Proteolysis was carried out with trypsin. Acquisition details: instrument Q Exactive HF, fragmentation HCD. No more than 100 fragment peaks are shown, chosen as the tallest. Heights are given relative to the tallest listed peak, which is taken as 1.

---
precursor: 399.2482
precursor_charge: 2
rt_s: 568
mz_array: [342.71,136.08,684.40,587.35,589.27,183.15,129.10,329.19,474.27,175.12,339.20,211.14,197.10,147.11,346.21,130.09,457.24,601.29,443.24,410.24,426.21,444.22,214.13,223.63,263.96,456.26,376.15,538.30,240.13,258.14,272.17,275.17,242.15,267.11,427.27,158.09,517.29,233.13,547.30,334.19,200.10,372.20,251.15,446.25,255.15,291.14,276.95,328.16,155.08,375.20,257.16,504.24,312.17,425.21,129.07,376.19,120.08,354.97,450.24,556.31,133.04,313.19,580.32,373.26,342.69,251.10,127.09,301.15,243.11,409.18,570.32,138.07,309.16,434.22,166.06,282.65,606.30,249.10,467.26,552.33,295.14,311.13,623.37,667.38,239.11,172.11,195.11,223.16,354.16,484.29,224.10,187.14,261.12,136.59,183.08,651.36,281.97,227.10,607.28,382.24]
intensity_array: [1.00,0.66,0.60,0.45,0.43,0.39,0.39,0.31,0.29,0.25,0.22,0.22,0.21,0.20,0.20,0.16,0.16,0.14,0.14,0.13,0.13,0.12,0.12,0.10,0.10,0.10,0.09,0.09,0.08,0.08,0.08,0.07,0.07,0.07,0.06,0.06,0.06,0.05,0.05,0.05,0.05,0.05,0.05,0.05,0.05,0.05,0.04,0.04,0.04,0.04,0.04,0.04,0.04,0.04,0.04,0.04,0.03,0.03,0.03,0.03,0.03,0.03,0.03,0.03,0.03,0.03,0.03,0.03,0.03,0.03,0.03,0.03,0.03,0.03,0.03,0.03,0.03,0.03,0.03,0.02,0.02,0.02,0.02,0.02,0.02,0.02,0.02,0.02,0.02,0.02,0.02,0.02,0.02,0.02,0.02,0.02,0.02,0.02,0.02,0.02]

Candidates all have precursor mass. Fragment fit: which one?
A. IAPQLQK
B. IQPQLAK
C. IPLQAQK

C, i.e. IPLQAQK.

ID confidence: firm, 99%
What each peak is:
342.71 y6²⁺
684.40 y6
587.35 y5
183.15 a2
129.10 y1-H2O
474.27 y4
339.20 internal PLQ
211.14 b2
147.11 y1
346.21 y3
130.09 y1-NH3
457.24 y4-NH3
410.24 internal PLQA
456.26 y4-H2O
538.30 internal PLQAQ
258.14 y2-NH3
275.17 y2
334.19 y6-NH3²⁺
328.16 internal QAQ
257.16 y2-H2O
313.19 internal LQA
570.32 y5-NH3
667.38 y6-NH3
Apparently also in the isolation window: GRPYDYNGPR, charge 3, m/z 398.86; its peaks: y1 175.12, b2 214.13, y2 272.17, y3 329.19, y4 443.24, b5 589.27, y5 606.30